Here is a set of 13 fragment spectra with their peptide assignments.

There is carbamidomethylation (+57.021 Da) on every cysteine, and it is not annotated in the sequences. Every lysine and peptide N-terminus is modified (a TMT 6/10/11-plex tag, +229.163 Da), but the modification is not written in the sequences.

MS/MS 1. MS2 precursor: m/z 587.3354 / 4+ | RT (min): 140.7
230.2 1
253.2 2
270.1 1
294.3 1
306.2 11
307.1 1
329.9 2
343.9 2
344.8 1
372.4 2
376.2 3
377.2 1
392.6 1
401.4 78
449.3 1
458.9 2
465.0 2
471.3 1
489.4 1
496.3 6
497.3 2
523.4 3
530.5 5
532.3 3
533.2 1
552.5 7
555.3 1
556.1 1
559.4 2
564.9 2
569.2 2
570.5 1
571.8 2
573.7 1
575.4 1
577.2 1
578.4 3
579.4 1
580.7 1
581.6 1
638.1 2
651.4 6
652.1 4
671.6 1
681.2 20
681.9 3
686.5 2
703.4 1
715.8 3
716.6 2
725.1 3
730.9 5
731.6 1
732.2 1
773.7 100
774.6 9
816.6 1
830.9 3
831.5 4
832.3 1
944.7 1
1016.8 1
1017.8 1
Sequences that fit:
  KVPLYLEEDIRPEMR (high)
Fragment assignments:
m/z 306.2: y2
m/z 532.3: y4
m/z 401.4: y6++
m/z 523.4: y8++
m/z 830.9: y13++
m/z 686.5: b2
m/z 530.5: b5++
m/z 651.4: b7++
m/z 715.8: b8++
m/z 773.7: b9++
m/z 681.2: b13+++
m/z 533.2: y4 13C

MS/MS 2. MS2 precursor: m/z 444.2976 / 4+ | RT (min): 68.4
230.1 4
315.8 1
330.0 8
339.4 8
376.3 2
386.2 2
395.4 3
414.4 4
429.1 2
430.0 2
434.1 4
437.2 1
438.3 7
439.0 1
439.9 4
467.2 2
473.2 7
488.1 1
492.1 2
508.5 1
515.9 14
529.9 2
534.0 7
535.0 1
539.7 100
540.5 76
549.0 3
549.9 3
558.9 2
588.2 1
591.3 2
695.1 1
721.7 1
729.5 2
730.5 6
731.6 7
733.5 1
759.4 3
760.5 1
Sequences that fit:
  AKKPAGSAK (fairly high)
Fragment assignments:
m/z 376.3: y1
m/z 591.3: y4
m/z 759.4: y6
m/z 558.9: y7++
m/z 760.5: y6 13C

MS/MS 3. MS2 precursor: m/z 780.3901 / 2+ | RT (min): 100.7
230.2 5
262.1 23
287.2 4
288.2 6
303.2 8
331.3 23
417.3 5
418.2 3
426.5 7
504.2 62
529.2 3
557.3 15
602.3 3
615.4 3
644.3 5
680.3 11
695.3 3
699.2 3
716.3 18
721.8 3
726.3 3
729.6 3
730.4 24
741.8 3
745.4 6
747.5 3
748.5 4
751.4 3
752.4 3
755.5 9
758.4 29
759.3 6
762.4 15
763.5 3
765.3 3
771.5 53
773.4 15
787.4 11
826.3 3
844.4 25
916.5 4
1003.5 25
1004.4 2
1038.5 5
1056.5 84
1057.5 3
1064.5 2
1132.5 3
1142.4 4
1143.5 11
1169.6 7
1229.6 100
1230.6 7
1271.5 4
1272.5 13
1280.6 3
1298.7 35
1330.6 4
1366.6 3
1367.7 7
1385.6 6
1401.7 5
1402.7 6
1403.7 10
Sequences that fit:
  TPESEAPDIESR (high)
Fragment assignments:
m/z 262.1: y2
m/z 504.2: y4
m/z 716.3: y6
m/z 787.4: y7
m/z 916.5: y8
m/z 1003.5: y9
m/z 1132.5: y10
m/z 1229.6: y11
m/z 615.4: y11++
m/z 331.3: b1
m/z 557.3: b3
m/z 644.3: b4
m/z 773.4: b5
m/z 844.4: b6
m/z 1056.5: b8
m/z 1169.6: b9
m/z 1298.7: b10
m/z 1385.6: b11
m/z 602.3: y5-NH3
m/z 699.2: y6-NH3
m/z 1038.5: b8-H2O
m/z 1280.6: b10-H2O
m/z 1367.7: b11-H2O
m/z 303.2: a1
m/z 529.2: a3
m/z 745.4: a5
m/z 771.5: p-H2O++
m/z 1004.4: y9 13C
m/z 1057.5: b8 13C
m/z 1230.6: y11 13C

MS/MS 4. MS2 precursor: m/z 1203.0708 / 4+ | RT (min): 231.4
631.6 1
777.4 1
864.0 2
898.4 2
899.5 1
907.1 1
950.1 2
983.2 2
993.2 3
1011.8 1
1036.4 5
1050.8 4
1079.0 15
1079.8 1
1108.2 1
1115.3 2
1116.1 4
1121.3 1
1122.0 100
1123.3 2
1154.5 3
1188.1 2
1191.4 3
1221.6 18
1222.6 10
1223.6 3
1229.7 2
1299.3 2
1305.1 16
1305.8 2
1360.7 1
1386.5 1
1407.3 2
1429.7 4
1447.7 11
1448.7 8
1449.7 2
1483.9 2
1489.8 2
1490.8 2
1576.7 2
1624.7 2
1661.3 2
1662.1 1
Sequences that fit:
  DTSEDIEELVEPVAAHGPKIEEEEQEPEPPEPFEYIDD (fairly high)
Fragment assignments:
m/z 898.4: y7
m/z 1221.6: y10
m/z 1447.7: y12
m/z 1489.8: b11
m/z 983.2: b16++
m/z 864.0: b20+++
m/z 993.2: b23+++
m/z 1079.0: b25+++
m/z 1122.0: b26+++
m/z 1305.1: b31+++
m/z 1429.7: y12-H2O
m/z 899.5: y7 13C
m/z 1222.6: y10 13C
m/z 1448.7: y12 13C
m/z 1490.8: b11 13C

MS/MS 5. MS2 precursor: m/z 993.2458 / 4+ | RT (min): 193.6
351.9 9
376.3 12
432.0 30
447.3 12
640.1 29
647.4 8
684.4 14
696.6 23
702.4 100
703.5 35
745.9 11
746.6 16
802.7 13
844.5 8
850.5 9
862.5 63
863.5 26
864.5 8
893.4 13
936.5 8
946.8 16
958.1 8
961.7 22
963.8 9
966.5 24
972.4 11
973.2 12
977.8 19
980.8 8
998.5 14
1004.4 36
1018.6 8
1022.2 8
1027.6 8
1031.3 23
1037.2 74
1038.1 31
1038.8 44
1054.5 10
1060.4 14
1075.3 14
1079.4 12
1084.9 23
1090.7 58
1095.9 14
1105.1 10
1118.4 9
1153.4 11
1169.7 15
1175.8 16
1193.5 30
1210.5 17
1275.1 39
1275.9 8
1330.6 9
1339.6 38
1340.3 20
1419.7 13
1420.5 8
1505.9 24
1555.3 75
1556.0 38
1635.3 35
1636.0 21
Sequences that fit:
  ILDSVEDNYIVLNKDDNEECGDVCPGTAK (fairly high)
Fragment assignments:
m/z 376.3: y1
m/z 447.3: y2
m/z 702.4: y5
m/z 351.9: y5++
m/z 862.5: y6
m/z 432.0: y6++
m/z 961.7: y7
m/z 647.4: y10++
m/z 1105.1: y25+++
m/z 640.1: b9++
m/z 696.6: b10++
m/z 802.7: b12++
m/z 1095.9: b15++
m/z 1153.4: b16++
m/z 1210.5: b17++
m/z 1275.1: b18++
m/z 1339.6: b19++
m/z 684.4: y5-H2O
m/z 844.5: y6-H2O
m/z 703.5: y5 13C
m/z 863.5: y6 13C

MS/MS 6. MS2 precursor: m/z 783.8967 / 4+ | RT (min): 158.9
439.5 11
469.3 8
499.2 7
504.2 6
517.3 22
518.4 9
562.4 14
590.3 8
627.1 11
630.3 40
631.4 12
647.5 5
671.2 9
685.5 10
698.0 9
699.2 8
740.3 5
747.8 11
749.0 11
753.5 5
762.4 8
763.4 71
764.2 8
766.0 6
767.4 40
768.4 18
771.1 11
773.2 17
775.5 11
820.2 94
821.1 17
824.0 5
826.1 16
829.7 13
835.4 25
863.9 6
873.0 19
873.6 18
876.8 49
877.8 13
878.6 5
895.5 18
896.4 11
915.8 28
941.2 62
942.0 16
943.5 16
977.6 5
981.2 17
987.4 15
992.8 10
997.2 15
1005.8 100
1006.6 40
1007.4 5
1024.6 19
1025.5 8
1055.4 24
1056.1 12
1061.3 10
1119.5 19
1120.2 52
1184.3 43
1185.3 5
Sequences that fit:
  STAYERLENTEDIEEVEQHIQTIR (high)
Fragment assignments:
m/z 517.3: y4
m/z 630.3: y5
m/z 767.4: y6
m/z 895.5: y7
m/z 1024.6: y8
m/z 562.4: y9++
m/z 747.8: y12++
m/z 977.6: y16++
m/z 469.3: b6++
m/z 590.3: b8++
m/z 647.5: b9++
m/z 698.0: b10++
m/z 762.4: b11++
m/z 820.2: b12++
m/z 876.8: b13++
m/z 941.2: b14++
m/z 1005.8: b15++
m/z 1055.4: b16++
m/z 1119.5: b17++
m/z 1006.6: y8-H2O
m/z 763.4: b5-H2O
m/z 518.4: y4 13C
m/z 631.4: y5 13C
m/z 764.2: b5-H2O 13C
m/z 768.4: y6 13C
m/z 896.4: y7 13C
m/z 1007.4: y8-H2O 13C
m/z 1025.5: y8 13C

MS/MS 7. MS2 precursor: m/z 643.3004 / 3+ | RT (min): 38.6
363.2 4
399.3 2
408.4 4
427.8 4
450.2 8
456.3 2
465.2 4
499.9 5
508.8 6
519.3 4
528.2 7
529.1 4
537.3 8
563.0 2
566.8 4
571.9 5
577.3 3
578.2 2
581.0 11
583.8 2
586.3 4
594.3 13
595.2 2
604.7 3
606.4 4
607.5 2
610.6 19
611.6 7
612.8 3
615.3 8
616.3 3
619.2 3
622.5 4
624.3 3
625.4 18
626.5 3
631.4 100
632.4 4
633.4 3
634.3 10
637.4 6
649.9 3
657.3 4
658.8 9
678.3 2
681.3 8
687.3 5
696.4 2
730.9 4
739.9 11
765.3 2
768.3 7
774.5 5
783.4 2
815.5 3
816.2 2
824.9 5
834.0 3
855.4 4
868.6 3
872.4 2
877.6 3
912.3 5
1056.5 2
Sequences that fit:
  GGGGAGAGTGGSGSSSGSSTSR (high)
Fragment assignments:
m/z 363.2: y3
m/z 450.2: y4
m/z 594.3: y6
m/z 681.3: y7
m/z 768.3: y8
m/z 855.4: y9
m/z 912.3: y10
m/z 1056.5: y12
m/z 586.3: b6
m/z 657.3: b7
m/z 872.4: b10
m/z 581.0: b14++
m/z 739.9: b18++
m/z 658.8: b16-H2O++
m/z 595.2: y6 13C

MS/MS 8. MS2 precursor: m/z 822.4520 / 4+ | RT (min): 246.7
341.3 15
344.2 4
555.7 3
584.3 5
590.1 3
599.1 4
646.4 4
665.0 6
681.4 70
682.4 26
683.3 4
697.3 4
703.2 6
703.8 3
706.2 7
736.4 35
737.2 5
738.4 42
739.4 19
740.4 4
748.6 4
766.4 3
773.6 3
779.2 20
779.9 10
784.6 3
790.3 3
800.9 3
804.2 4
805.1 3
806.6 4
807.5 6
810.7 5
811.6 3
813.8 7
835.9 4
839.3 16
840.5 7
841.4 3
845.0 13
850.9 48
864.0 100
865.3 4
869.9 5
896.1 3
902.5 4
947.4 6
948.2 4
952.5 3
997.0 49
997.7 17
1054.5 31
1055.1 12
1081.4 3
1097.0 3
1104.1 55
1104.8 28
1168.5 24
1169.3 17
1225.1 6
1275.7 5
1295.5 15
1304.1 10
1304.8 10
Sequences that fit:
  VIGVLVADLSLTDMHVVDVELTGPPGPTGR (fairly high)
Fragment assignments:
m/z 584.3: y6
m/z 681.4: y7
m/z 341.3: y7++
m/z 738.4: y8
m/z 839.3: y9
m/z 952.5: y10
m/z 1295.5: y13
m/z 810.7: b6
m/z 997.0: b17++
m/z 1054.5: b18++
m/z 1104.1: b19++
m/z 1168.5: b20++
m/z 1304.1: b23++
m/z 682.4: y7 13C
m/z 739.4: y8 13C
m/z 811.6: b6 13C
m/z 840.5: y9 13C

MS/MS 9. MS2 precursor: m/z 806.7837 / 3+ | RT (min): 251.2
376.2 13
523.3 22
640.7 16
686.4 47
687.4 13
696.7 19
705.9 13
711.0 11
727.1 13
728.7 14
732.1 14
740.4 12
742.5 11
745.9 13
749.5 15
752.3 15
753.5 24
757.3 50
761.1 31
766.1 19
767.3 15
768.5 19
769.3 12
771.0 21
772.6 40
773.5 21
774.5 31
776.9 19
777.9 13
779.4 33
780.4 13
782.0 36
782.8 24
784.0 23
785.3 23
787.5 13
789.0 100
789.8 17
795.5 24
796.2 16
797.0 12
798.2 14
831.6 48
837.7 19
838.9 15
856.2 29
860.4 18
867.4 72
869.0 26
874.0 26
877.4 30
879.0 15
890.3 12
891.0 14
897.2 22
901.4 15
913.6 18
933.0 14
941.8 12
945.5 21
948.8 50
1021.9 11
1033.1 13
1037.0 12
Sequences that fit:
  EM(+15.99)PSEISIFLLGVAYFK (fairly high)
Fragment assignments:
m/z 376.2: y1
m/z 523.3: y2
m/z 686.4: y3
m/z 757.3: y4
m/z 913.6: y6
m/z 753.5: b11++
m/z 782.0: b12++
m/z 831.6: b13++
m/z 867.4: b14++
m/z 948.8: b15++
m/z 687.4: y3 13C

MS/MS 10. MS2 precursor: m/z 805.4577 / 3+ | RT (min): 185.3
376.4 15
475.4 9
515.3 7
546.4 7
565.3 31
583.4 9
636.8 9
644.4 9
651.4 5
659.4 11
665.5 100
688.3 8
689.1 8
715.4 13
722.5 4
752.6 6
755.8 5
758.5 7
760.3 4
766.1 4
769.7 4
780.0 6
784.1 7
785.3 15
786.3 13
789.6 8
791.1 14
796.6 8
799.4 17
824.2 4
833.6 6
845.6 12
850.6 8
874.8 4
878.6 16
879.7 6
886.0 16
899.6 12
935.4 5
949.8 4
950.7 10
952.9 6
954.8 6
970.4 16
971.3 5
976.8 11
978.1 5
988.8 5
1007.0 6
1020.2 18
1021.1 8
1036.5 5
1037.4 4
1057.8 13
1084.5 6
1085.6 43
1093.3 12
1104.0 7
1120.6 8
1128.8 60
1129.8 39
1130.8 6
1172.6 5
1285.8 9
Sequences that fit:
  ATLEAAIADAEQRGELAVK (high)
Fragment assignments:
m/z 376.4: y1
m/z 475.4: y2
m/z 546.4: y3
m/z 659.4: y4
m/z 845.6: y6
m/z 565.3: y8++
m/z 665.5: y10++
m/z 850.6: y14++
m/z 886.0: y15++
m/z 950.7: y16++
m/z 1057.8: y18++
m/z 515.3: b3
m/z 644.4: b4
m/z 715.4: b5
m/z 899.6: b7
m/z 1085.6: b9
m/z 1285.8: b11
m/z 785.3: b13++
m/z 878.6: b15++
m/z 1020.2: b18++
m/z 970.4: b8 or b17++

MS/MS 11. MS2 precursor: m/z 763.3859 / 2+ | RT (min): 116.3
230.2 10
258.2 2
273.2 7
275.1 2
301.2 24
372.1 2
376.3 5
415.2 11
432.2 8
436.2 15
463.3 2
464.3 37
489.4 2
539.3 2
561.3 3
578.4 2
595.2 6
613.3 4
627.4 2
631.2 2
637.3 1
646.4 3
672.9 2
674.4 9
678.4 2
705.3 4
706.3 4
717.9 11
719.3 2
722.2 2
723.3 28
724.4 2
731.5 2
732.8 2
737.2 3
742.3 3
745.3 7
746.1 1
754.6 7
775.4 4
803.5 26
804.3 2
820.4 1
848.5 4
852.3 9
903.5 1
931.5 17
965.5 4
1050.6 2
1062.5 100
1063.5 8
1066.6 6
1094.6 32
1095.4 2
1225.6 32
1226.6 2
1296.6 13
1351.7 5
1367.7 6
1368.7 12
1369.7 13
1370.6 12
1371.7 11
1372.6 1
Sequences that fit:
  AYPIEQYPCR (high)
Fragment assignments:
m/z 432.2: y3
m/z 595.2: y4
m/z 723.3: y5
m/z 852.3: y6
m/z 965.5: y7
m/z 1062.5: y8
m/z 1225.6: y9
m/z 613.3: y9++
m/z 301.2: b1
m/z 464.3: b2
m/z 561.3: b3
m/z 674.4: b4
m/z 803.5: b5
m/z 931.5: b6
m/z 1094.6: b7
m/z 1351.7: b9
m/z 415.2: y3-NH3
m/z 705.3: y5-H2O
m/z 706.3: y5-NH3
m/z 273.2: a1
m/z 436.2: a2
m/z 646.4: a4
m/z 775.4: a5
m/z 1066.6: a7
m/z 754.6: p-H2O++
m/z 724.4: y5 13C
m/z 804.3: b5 13C
m/z 1063.5: y8 13C
m/z 1095.4: b7 13C
m/z 1226.6: y9 13C

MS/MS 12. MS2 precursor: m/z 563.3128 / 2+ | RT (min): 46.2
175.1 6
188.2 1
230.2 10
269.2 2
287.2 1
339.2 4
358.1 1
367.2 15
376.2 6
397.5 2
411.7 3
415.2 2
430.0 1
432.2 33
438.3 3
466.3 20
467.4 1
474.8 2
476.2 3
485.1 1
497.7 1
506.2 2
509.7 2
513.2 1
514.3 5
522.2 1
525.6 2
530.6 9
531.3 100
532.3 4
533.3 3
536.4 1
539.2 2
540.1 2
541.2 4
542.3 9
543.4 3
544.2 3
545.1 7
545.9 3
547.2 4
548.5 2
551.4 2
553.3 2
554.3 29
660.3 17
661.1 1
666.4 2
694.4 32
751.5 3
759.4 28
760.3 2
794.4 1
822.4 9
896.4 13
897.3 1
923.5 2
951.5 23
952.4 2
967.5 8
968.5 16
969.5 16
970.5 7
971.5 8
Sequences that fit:
  HVVEGAER (high)
Fragment assignments:
m/z 175.1: y1
m/z 432.2: y4
m/z 660.3: y6
m/z 759.4: y7
m/z 367.2: b1
m/z 466.3: b2
m/z 694.4: b4
m/z 751.5: b5
m/z 822.4: b6
m/z 951.5: b7
m/z 544.2: y5-NH3
m/z 339.2: a1
m/z 438.3: a2
m/z 666.4: a4
m/z 923.5: a7
m/z 554.3: p-H2O++
m/z 467.4: b2 13C
m/z 760.3: y7 13C
m/z 952.4: b7 13C

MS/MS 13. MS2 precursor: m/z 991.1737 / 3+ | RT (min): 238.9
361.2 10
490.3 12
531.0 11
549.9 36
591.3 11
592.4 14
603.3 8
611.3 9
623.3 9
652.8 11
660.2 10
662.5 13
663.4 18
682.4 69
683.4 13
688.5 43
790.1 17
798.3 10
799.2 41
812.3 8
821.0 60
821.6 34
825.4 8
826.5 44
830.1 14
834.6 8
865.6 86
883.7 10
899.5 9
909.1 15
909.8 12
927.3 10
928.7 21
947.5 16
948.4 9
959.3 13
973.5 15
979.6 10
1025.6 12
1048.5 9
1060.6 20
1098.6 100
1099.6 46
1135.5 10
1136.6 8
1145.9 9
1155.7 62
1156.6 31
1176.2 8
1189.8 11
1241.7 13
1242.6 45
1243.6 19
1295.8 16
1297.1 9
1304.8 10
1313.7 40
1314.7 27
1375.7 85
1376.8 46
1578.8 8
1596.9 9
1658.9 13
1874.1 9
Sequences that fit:
  FAYAPPALEDAPSVASGPPPFGLEWR (high)
Fragment assignments:
m/z 361.2: y2
m/z 490.3: y3
m/z 603.3: y4
m/z 660.2: y5
m/z 1098.6: y9
m/z 549.9: y9++
m/z 1155.7: y10
m/z 1242.6: y11
m/z 1313.7: y12
m/z 1596.9: y15
m/z 799.2: y15++
m/z 834.6: y16++
m/z 1048.5: y20++
m/z 1145.9: y22++
m/z 611.3: b3
m/z 682.4: b4
m/z 1060.6: b8
m/z 531.0: b8++
m/z 1189.8: b9
m/z 1304.8: b10
m/z 652.8: b10++
m/z 1375.7: b11
m/z 688.5: b11++
m/z 1658.9: b14
m/z 830.1: b14++
m/z 865.6: b15++
m/z 909.1: b16++
m/z 1874.1: b17
m/z 1241.7: b23++
m/z 1295.8: y12-H2O
m/z 1578.8: y15-H2O
m/z 790.1: y15-H2O++
m/z 825.4: y16-H2O++
m/z 821.0: b14-H2O++
m/z 928.7: b17-H2O++
m/z 1025.6: b19-H2O++
m/z 1176.2: b22-H2O++
m/z 947.5: b7 or y18-H2O++
m/z 683.4: b4 13C
m/z 1099.6: y9 13C
m/z 1243.6: y11 13C
m/z 1314.7: y12 13C
m/z 1376.8: b11 13C

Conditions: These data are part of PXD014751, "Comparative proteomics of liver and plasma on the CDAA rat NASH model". The specimen is from Rattus norvegicus. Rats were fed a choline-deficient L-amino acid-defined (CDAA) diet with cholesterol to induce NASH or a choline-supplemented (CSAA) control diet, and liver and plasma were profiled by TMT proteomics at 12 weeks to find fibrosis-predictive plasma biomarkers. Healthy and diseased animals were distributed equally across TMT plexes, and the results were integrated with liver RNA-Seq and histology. Sample conditions: strain: Han Wistar (RjHan:WI); time: 12 weeks on diet; diet: CDAA and CSAA animals mixed in one TMT plex. Proteins were proteolysed with trypsin. MS/MS on Orbitrap Fusion Lumos, fragmentation by CID. Fragments were measured at unit resolution, so match them within 0.5 m/z.